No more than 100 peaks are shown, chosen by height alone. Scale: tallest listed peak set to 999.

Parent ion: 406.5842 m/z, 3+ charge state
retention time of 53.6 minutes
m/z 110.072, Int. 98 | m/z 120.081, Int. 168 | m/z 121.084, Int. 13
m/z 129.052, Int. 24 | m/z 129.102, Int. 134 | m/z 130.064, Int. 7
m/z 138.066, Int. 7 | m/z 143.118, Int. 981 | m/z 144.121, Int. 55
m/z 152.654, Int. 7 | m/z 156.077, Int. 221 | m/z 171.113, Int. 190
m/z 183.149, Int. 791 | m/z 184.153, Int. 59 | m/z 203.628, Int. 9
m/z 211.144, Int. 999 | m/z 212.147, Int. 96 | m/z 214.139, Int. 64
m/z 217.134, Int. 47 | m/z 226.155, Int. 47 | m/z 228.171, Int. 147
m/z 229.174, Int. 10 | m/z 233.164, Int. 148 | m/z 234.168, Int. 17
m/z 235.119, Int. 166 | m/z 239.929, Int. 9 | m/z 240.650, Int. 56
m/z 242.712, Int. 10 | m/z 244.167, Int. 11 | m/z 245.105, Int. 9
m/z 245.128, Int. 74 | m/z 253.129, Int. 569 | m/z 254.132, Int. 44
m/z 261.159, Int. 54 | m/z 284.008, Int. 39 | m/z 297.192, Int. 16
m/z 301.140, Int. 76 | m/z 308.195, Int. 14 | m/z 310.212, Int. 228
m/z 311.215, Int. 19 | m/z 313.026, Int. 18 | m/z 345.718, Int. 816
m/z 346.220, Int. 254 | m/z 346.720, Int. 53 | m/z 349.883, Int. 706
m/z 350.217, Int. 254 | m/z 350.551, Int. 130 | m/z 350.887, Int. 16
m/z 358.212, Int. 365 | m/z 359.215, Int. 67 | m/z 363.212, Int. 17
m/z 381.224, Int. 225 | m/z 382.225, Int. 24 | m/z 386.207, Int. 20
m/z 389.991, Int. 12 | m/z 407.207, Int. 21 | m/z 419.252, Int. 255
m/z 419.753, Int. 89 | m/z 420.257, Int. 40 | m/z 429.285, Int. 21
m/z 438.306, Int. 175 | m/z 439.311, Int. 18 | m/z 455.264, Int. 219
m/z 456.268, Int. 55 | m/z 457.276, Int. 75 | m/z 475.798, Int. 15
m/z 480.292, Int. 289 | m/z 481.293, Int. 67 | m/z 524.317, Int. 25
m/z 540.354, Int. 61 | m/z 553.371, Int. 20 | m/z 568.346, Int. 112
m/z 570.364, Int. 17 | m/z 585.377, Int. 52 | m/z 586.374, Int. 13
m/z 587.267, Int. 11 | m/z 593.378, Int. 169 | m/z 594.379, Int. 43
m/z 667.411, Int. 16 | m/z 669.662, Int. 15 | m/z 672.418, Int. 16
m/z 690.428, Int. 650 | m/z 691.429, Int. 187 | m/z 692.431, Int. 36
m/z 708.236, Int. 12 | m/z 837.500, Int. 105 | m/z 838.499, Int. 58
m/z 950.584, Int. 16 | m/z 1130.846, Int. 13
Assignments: 156.077 (y1); 253.129 (y2); 381.224 (y3); 480.292 (y4); 240.650 (y4 2+); 593.378 (y5); 297.192 (y5 2+); 690.428 (y6); 345.718 (y6 2+); 837.500 (y7); 419.252 (y7 2+); 950.584 (y8); 475.798 (y8 2+); 524.317 (y9 2+); 349.883 (y9 3+); 171.113 (b2); 138.066 (y1-H2O); 235.119 (y2-H2O); 363.212 (y3-H2O); 143.118 (a2); 183.149 (internal LP-CO); 211.144 (internal LP); 217.134 (internal FP-CO); 226.155 (internal KP); 228.171 (internal VK); 233.164 (internal LF-CO); 245.128 (internal FP); 261.159 (internal LF); 310.212 (internal PLV); 358.212 (internal PLF); 438.306 (internal PLVK); 455.264 (internal PLFP); 568.346 (internal PLFPL); 110.072 (H immonium); 120.081 (F immonium); 121.084 (F immonium iso1); 144.121 (a2 iso1); 184.153 (internal LP-CO iso1); 212.147 (internal LP iso1); 229.174 (internal VK iso1); 234.168 (internal LF-CO iso1); 254.132 (y2 iso1); 311.215 (internal PLV iso1); 346.220 (y6 2+ iso1); 346.720 (y6 2+ iso2); 350.217 (y9 3+ iso1); 350.551 (y9 3+ iso2); 350.887 (y9 3+ iso3); 359.215 (internal PLF iso1); 382.225 (y3 iso1); 419.753 (y7 2+ iso1); 420.257 (y7 2+ iso2); 439.311 (internal PLVK iso1); 456.268 (internal PLFP iso1); 481.293 (y4 iso1); 594.379 (y5 iso1); 691.429 (y6 iso1); 692.431 (y6 iso2); 838.499 (y7 iso1)
Proposed sequence: GLPLFPLVKPH
Probability: 99%
Other candidates: none
Mods: none
Molecular formula: C61H96N14O12
Theoretical neutral mass: 1216.7332 Da
Explained intensity: 93%
Backbone bonds with an ion: 9 of 10
From protein: Insulin-degrading enzyme (IDE, P14735)
Location: 1001-1011
Protein's organism: Homo sapiens
Precursor neutral mass: 1216.731 Da
Order not shown by the fragments: G1-L2

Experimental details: In terms of species, the sample is from Homo sapiens. Which fragmentation method? HCD.